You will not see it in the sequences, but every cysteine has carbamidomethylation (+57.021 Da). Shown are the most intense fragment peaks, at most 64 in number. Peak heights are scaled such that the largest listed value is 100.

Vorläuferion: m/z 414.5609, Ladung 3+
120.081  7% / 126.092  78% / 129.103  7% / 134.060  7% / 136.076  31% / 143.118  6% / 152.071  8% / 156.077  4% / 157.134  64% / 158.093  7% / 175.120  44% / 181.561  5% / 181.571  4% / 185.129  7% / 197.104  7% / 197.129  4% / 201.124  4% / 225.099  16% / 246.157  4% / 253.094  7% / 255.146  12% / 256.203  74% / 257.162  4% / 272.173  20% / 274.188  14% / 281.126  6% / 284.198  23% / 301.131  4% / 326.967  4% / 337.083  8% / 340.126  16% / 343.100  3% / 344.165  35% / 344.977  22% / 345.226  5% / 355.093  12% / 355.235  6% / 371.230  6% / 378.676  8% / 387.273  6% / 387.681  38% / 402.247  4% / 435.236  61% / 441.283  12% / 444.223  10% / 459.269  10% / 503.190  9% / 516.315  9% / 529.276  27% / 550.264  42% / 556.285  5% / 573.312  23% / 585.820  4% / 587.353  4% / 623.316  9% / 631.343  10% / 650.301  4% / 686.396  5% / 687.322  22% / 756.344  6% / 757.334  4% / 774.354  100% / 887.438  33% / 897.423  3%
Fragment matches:
- imm K(ac)-NH3, 126.092
- imm Y, 136.076
- imm K(ac), 143.118
- a2, 157.134
- y1-NH3, 158.093
- y1, 175.120
- b2, 185.129
- internal SH-CO, 197.104
- internal IS, 201.124
- internal SH, 225.099
- internal HD, 253.094
- y2-NH3, 255.146
- internal LK[+42.0106]-CO, 256.203
- y2, 272.173
- internal LK[+42.0106], 284.198
- internal SHD, 340.126
- y5++, 344.165
- b3, 355.235
- internal K[+42.0106]IS, 371.230
- y6-H2O++, 378.676
- y6++, 387.681
- y3, 435.236
- y7++, 444.223
- internal SHDY, 503.190
- y8++, 529.276
- y4, 550.264
- y9++, 585.820
- y5, 687.322
- y6-H2O, 756.344
- y6-NH3, 757.334
- y6, 774.354
- y7, 887.438
Top candidate: ALK[+42.0106]ISHDYPR
Chance of being right: 0.99
Other possibilities: -
Modified residues: acetylation on K3; Mass error: +3.6 ppm; Backbone bonds with an ion: 9 of 9; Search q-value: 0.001; Protein's organism: Saccharomyces cerevisiae; Measured neutral mass: 1240.661 Da; Order not fixed by the main ion series: none

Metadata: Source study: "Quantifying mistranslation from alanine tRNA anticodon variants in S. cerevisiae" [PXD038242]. Taxon: Saccharomyces cerevisiae. Sample conditions: material: cells; medium: medium lacking leucine and uracil. The proteins underwent trypsin digestion. How were the spectra acquired? On Orbitrap Eclipse, using HCD.